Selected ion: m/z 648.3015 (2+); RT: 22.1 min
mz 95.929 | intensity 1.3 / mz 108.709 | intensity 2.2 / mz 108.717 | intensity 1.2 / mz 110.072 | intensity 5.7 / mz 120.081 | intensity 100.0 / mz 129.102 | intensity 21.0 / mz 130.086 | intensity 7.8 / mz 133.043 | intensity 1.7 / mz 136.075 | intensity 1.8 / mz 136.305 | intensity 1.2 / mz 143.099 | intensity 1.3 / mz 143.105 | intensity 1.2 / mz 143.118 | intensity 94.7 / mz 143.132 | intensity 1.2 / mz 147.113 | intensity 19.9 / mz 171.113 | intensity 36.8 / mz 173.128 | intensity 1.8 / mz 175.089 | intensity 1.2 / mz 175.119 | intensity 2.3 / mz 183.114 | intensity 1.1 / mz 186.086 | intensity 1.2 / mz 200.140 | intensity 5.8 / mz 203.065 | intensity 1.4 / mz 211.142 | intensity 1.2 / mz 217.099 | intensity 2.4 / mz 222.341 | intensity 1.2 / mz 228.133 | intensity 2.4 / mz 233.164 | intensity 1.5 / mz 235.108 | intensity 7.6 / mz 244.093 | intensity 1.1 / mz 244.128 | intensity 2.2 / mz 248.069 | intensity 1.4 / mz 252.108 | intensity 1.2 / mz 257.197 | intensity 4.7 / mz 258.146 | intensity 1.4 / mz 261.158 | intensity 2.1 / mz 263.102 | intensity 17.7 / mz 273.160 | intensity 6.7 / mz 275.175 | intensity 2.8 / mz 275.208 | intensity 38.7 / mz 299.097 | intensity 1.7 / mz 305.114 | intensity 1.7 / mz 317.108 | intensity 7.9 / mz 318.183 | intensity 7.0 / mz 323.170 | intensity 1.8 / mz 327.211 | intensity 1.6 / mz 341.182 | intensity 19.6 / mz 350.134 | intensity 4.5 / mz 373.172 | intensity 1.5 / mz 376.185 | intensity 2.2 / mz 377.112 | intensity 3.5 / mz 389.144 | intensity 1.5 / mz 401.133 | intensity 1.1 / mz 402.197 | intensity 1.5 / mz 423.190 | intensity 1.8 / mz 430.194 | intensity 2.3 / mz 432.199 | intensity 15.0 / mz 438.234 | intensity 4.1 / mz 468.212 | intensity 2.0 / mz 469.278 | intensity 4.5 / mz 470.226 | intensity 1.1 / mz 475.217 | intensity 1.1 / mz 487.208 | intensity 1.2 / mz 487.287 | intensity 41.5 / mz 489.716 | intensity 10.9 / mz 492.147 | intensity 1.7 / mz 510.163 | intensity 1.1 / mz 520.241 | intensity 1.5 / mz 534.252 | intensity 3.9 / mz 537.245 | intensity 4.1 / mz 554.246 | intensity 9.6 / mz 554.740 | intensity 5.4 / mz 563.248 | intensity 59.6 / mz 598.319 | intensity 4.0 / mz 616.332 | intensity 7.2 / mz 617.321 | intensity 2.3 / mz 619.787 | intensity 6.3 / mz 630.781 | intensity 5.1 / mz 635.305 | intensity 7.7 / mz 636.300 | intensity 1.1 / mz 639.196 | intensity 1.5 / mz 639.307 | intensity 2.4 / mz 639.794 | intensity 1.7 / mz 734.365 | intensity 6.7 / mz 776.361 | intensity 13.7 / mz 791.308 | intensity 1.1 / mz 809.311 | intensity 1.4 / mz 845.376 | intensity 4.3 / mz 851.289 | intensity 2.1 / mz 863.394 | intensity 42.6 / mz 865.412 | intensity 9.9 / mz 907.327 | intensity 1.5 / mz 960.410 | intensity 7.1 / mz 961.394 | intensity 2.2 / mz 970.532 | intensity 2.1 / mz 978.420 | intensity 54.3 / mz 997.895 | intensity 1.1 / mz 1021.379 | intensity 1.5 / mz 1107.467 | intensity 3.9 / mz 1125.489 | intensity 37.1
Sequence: GLFDSC[Carbamidomethyl]EPDKK (99%)
Modifications: carbamidomethylation on C6
Formula: C55H86N14O20S
Matched intensity: 84%
Bonds covered: 9 of 10
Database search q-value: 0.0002
Neutral mass: 1294.588 Da
Residues whose order the peaks leave open: P8-D9
Fragment matches: immonium F = 120.081, y1-H2O = 129.102, y1-NH3 = 130.086, immonium C(cam) = 133.043, a2 = 143.118, y1 = 147.113, b2 = 171.113, internal DS = 203.065, internal LF-CO = 233.164, internal FD-CO = 235.108, internal DK = 244.128, internal SC[Carbamidomethyl] = 248.069, y2-H2O = 257.197, internal LF = 261.158, internal FD = 263.102, y2 = 275.208, b3 = 318.183, internal PDK = 341.182, internal FDS = 350.134, internal LFD = 376.185, internal SC[Carbamidomethyl]E = 377.112, y7-H2O^2 = 423.190, y7^2 = 432.199, y4-H2O = 469.278, internal EPDK = 470.226, y4 = 487.287, y8^2 = 489.716, internal FDSC[Carbamidomethyl] = 510.163, b5 = 520.241, y9-H2O^2 = 554.246, y9-NH3^2 = 554.740, y9^2 = 563.248, y5-H2O = 598.319, y5 = 616.332, y10^2 = 619.787, parent-NH3^2 = 639.794, y6 = 776.361, b7-H2O = 791.308, b7 = 809.311, y7-H2O = 845.376, y7 = 863.394, y8-H2O = 960.410, y8-NH3 = 961.394, y8 = 978.420, y9-H2O = 1107.467, y9 = 1125.489

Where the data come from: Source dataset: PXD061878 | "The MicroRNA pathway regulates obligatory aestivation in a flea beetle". Sample from Psylliodes chrysocephalus. Experimental condition: material: whole body, adult females (pool of 4). Enzyme: trypsin. Tandem mass spectra were obtained on Q Exactive by means of HCD fragmentation.